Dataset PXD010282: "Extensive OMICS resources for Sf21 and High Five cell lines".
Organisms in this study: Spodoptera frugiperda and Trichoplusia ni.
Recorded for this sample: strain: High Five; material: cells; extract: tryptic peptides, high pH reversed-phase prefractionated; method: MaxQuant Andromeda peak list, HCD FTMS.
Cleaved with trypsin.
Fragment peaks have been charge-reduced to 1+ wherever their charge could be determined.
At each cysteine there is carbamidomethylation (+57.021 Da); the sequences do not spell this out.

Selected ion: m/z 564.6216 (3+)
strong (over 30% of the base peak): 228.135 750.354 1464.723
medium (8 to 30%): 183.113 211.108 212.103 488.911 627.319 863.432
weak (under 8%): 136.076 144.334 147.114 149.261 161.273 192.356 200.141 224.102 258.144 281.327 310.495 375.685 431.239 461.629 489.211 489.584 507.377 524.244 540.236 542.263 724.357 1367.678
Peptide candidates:
1. LNPNYNIIHAEHEK, 99%
Chemical formula: C75H114N22O23
Theoretical neutral mass: 1690.8427 Da
Explained intensity: 77%
Observed mass: 1690.843 Da
Identified fragments:
* 136.076 = immonium Y
* 147.114 = y1
* 200.141 = a2
* 211.108 = b2-NH3
* 212.103 = internal NP
* 228.135 = b2
* 258.144 = y2-H2O
* 375.685 = y6(2+)
* 488.911 = y12(3+)
* 489.211 = internal NPNY
* 524.244 = y4-H2O
* 542.263 = y4
* 627.319 = y10(2+)
* 724.357 = y12-NH3(2+)
* 750.354 = y6
* 863.432 = y7
* 1367.678 = y11
* 1464.723 = y12